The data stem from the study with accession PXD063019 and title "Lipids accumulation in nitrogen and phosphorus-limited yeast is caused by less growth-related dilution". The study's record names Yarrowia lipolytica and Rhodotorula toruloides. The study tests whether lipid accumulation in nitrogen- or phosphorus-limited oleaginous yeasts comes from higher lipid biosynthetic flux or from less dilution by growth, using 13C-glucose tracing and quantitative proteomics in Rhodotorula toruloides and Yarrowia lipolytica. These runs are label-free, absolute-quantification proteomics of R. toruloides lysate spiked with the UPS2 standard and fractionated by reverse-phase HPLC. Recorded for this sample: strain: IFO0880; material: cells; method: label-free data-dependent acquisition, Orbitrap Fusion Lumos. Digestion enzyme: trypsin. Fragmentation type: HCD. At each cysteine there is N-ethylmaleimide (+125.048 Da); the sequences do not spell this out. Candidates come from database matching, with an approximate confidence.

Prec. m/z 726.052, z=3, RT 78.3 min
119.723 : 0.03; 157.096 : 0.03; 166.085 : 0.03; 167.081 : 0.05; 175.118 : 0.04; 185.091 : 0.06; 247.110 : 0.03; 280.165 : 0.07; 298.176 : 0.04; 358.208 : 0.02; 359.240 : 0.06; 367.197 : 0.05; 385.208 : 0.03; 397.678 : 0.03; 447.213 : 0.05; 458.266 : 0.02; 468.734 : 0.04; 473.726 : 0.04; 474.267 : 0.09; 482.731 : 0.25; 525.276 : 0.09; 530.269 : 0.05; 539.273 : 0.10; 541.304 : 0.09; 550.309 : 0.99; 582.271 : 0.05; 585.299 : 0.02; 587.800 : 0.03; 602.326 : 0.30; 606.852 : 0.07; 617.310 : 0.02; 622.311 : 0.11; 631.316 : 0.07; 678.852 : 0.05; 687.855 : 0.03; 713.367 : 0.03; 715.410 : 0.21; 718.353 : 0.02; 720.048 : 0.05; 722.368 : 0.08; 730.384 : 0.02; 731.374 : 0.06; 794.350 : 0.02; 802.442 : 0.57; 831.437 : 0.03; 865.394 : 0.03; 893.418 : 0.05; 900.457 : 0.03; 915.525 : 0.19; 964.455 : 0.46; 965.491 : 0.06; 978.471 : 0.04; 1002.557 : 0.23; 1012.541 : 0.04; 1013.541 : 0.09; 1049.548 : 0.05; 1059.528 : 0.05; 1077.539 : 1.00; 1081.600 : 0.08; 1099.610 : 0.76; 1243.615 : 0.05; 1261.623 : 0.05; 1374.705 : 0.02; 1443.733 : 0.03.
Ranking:
- VM[+15.9949]TPHPDVALPSLSIQDALR | 0.99
Bond coverage: 14 of 19 | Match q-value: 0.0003
Ions assigned:
1077.539  b10
550.309  y10²⁺
1099.610  y10
802.442  y7
964.455  b9
602.326  y5
482.731  b9²⁺
1002.557  y9
715.410  y6
915.525  y8
622.311  b12-H2O²⁺
539.273  b10²⁺
1013.541  b10-CH4SO
541.304  y10-H2O²⁺
474.267  y4
722.368  b14-H2O²⁺
1081.600  y10-H2O
631.316  b12²⁺
606.852  y11²⁺
280.165  int(LPS-H2O)
185.091  int(PS)
359.240  y3
731.374  b14²⁺
582.271  b5
447.213  b8²⁺
1243.615  b12-H2O
893.418  b8
720.048  p-H2O³⁺
1049.548  a10
167.081  int(PS-H2O)
1261.623  b12
678.852  b13-H2O²⁺
530.269  b10-H2O²⁺
1059.528  b10-H2O
175.118  y1
298.176  int(LPS)
473.726  b9-H2O²⁺
687.855  b13²⁺
385.208  int(PSLS)
587.800  b11²⁺
247.110  b2
900.457  b17-H2O²⁺
1443.733  b14-H2O
157.096  int(PS-CO)
397.678  b7²⁺
585.299  y5-NH3
1374.705  b13
794.350  b7
358.208  y6²⁺
458.266  y8²⁺